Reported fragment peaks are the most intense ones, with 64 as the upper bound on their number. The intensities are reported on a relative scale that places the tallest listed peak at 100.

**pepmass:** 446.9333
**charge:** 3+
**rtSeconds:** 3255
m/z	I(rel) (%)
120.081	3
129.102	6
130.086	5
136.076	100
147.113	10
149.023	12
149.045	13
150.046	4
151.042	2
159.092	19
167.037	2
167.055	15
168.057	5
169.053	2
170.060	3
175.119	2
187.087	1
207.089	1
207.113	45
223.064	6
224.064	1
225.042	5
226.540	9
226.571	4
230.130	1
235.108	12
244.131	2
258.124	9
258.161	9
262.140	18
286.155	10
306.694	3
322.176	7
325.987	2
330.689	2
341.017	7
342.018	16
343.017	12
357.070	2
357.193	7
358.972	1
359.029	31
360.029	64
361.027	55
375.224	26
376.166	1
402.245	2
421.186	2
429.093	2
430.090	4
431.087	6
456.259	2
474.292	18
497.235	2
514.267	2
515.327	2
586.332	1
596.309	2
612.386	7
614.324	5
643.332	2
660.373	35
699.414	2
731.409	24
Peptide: ARLDASIPLNLR
Confidence: 0.90
Modified residues: none | Theoretical neutral mass: 1337.7779 Da | Share of listed intensity explained: 4% | Bonds covered: 6 of 11 | Source protein: amidase (FOMPIDRAFT_130741, S8EQX9) | Position in protein: 13-24
Labelled peaks: {"175.12": "y1", "306.69": "y5++", "402.25": "y3", "456.26": "b4", "515.33": "y4", "586.33": "a6", "596.31": "b6-H2O", "612.39": "y5", "614.32": "b6"}

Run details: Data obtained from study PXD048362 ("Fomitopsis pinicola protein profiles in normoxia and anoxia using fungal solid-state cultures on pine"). Material from Fomitopsis pinicola was analysed. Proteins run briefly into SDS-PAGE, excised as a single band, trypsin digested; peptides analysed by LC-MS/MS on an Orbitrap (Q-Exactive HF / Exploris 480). The sample was digested using trypsin. Run on Orbitrap Exploris 480.